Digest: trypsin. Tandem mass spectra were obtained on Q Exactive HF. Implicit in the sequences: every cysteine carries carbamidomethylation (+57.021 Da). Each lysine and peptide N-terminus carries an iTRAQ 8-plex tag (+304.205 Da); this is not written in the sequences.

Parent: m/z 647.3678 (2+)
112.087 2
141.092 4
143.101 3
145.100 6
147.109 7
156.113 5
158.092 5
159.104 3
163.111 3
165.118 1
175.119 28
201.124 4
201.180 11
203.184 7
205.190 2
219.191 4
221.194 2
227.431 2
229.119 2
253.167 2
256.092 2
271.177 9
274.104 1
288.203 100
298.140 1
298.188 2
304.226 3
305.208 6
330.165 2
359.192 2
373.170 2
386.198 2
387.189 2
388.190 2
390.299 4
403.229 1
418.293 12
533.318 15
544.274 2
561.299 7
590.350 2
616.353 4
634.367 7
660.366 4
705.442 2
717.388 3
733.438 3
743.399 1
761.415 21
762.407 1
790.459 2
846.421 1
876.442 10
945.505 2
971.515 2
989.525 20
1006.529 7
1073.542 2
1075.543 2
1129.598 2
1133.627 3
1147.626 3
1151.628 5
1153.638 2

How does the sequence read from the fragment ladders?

The precursor appears at m/z 647.3678 with charge 2+; its neutral mass is 1292.721 Da.

The y ladder begins at 19.018 (water plus a proton) and is read from the C-terminus:
y1 175.119: +156.101 = R
y2 288.203: +113.084 = L/I
y3 403.229: +115.026 = D
y5 561.299: +158.070 = a gap, perhaps A + S, or G + T
y6 660.366: +99.067 = V
y7 761.415: +101.049 = T
y8 876.442: +115.027 = D
Mass difference, last y ion to MH+: 417.29 = L/I with the terminal +304.21

Stepping through the b ions from the N-terminus, beginning from a proton (1.007):
b1 418.293: +417.286 = L/I with the terminal +304.21
b2 533.318: +115.025 = D
b3 634.367: +101.049 = T
b4 733.438: +99.071 = V
b5 790.459: +57.021 = G
b7 1006.529: +216.070 = a gap, perhaps D + T, or E + S
Gap from the last b ion to MH+ - H2O: 269.19 = a gap, perhaps L/I + R

Joining the ladders at b 790.459 and y 403.229: 101.05 = T

IDTVGTDIR matches; calculated mass 1292.724 Da. These steps cannot tell L from I.

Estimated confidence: high, 99%
Assignments: [(112.087, "immonium R-NH3"), (158.092, "y_1-NH3"), (175.119, "y_1"), (201.124, "int. TV"), (229.119, "int. DI"), (256.092, "int. GTD-H2O"), (271.177, "y_2-NH3"), (274.104, "int. GTD"), (288.203, "y_2"), (330.165, "int. TDI"), (359.192, "int. TVGT"), (373.170, "int. DTVG"), (386.198, "y_3-NH3"), (387.189, "int. GTDI"), (390.299, "a_1"), (403.229, "y_3"), (418.293, "b_1"), (533.318, "b_2"), (544.274, "y_5-NH3"), (561.299, "y_5"), (616.353, "b_3-H2O"), (634.367, "b_3"), (660.366, "y_6"), (705.442, "a_4"), (733.438, "b_4"), (743.399, "y_7-H2O"), (761.415, "y_7"), (790.459, "b_5"), (876.442, "y_8"), (1006.529, "b_7")]